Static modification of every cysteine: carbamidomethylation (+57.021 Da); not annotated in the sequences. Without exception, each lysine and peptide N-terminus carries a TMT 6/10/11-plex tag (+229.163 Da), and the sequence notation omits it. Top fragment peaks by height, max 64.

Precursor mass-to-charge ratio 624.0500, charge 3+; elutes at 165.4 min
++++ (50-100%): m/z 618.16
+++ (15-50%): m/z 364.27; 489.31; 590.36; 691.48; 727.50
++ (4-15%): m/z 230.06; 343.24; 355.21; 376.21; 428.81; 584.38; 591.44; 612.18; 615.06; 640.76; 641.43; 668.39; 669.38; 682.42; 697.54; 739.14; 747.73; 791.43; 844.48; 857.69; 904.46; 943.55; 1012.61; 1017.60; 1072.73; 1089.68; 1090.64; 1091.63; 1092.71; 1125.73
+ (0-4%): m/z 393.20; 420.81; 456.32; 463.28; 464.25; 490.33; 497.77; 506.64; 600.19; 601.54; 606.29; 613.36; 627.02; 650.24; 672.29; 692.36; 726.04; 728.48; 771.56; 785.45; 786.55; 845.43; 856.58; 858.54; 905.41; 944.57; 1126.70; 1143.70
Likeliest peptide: VLETLASSLHTLK 0.99
Modified residues: only the fixed ones; Formula: C79[13C]8H150N18[15N]2O24; Error: -3.2 ppm; Matched intensity: 59%; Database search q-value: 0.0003; Source protein: Leucine-rich repeat-containing protein 41 (LRRC41, Q15345); Species: Homo sapiens; Measured neutral mass: 1869.128 Da; Stretches of unproven order: L2-T4, S8-L9
Ions assigned: 618.16 is prec-18^3; 590.36 is y3; 489.31 is y2; 691.48 is b11^2; 727.50 is y4; 364.27 is y4^2; 943.55 is b7; 376.21 is y1; 640.76 is b10^2; 1125.73 is b9-18; 747.73 is b12^2; 1012.61 is b8-18; 739.14 is b12-18^2; 428.81 is b6^2; 591.44 is y3+i; 785.45 is b5; 672.29 is b4; 944.57 is b7+i; 856.58 is b6; 463.28 is b7-18^2; 771.56 is y12^2; 1126.70 is b9-18+i; 490.33 is y2+i; 728.48 is y4+i; 786.55 is b5+i; 1143.70 is b9

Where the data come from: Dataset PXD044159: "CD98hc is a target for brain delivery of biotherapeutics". The specimen is from Homo sapiens. The digestion used trypsin. Mass spectrometer: Orbitrap Fusion. Fragmentation method: CID. Fragment tolerance: 0.5 m/z.